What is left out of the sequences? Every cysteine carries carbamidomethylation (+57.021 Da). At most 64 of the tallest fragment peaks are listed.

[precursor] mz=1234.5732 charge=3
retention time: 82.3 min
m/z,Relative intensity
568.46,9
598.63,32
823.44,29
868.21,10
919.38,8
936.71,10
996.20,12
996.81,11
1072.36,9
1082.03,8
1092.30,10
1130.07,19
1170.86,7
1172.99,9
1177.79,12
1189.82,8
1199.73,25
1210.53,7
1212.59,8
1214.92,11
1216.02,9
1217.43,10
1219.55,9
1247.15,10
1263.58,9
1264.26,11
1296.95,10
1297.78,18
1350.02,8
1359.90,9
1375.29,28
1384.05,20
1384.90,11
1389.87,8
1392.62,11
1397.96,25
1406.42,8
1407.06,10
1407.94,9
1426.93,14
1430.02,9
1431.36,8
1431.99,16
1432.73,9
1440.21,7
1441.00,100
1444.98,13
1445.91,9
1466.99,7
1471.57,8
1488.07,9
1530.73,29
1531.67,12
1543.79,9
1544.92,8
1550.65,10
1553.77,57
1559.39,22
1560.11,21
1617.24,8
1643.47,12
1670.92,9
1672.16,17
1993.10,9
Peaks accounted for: 598.63 -> y5, 823.44 -> y7, 1384.05 -> b30^2+, 1426.93 -> b17-18, 1444.98 -> b17, 1177.79 -> b14, 996.20 -> y18^2+, 1214.92 -> y23^2+, 936.71 -> y8, 1359.90 -> a16, 1993.10 -> b23, 1432.73 -> y12, 1445.91 -> b17 M+1, 1263.58 -> y24^2+, 1431.36 -> b31-18^2+, 1170.86 -> y10, 1440.21 -> b31^2+
Possible peptides:
#1 TGDSGP[+15.9949]AGPP[+15.9949]GPPGPP[+15.9949]GP[+15.9949]PGPPSGGYDFSFLPQPPQEK, probability 0.10
#2 TGDSGP[+15.9949]AGPPGPP[+15.9949]GPP[+15.9949]GP[+15.9949]PGPPSGGYDFSFLPQPPQEK, probability 0.10
#3 TGDSGP[+15.9949]AGPPGP[+15.9949]PGPP[+15.9949]GPP[+15.9949]GPPSGGYDFSFLPQPPQEK, probability 0.10
#4 TGDSGPAGPP[+15.9949]GP[+15.9949]PGPP[+15.9949]GP[+15.9949]PGPPSGGYDFSFLPQPPQEK, probability 0.05
The fragments leave the site open.
Neutral mass: 3700.698 Da

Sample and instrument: Sample origin: Mus musculus. Sample details: strain: C57BL/6J; material: soleus muscle; treatment: hypergravity. The digest was prepared with trypsin. Data acquired on LTQ Orbitrap Elite. Fragments were measured at unit resolution, so match them within 0.5 m/z.